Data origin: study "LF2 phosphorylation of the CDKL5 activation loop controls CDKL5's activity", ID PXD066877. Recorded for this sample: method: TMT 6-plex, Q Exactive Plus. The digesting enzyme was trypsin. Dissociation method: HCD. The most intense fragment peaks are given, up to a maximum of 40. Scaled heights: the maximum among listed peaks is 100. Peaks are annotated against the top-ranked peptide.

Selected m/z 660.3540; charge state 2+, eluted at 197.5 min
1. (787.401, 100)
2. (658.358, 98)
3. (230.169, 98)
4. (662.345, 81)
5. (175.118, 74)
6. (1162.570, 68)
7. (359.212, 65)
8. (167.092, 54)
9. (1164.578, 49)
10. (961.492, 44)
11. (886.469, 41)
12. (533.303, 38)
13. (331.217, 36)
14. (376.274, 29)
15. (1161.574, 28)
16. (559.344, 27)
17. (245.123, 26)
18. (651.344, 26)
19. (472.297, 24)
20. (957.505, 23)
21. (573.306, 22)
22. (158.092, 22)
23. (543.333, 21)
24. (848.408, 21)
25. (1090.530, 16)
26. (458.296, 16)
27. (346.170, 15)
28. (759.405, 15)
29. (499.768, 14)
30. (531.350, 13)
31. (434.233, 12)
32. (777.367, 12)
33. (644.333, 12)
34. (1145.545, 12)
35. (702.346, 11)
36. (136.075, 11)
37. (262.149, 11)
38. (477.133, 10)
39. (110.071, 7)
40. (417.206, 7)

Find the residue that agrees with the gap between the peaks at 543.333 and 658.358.
The spacing comes out at 115.025. That corresponds to aspartate (D), residue mass 115.027.

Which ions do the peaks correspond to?
y1-NH3 = 158.092, y1 = 175.118, cleaved tag = 230.169, y2-NH3 = 245.123, y2 = 262.149, a1 = 331.217, y3-NH3 = 346.170, b1 = 359.212, y4-NH3 = 417.206, y4 = 434.233, b2 = 472.297, y5 = 533.303, b3 = 543.333, y6-H2O = 644.333, p-H2O²⁺ = 651.344, b4 = 658.358, y6 = 662.345, a5 = 759.405, y7 = 777.367, b5 = 787.401, y8 = 848.408, b6 = 886.469, b7 = 957.505, y9 = 961.492

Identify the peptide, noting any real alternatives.
[+229.1629]-ELADEVATSR
Certainty: 0.99

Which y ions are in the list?
y1, y2, y4, y5, y6, y7, y8 and y9.

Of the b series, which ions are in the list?
b1, b2, b3, b4, b5, b6 and b7.

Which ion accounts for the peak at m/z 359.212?
At m/z 359.212: b1, corresponding to the first residue (E), charge 1+.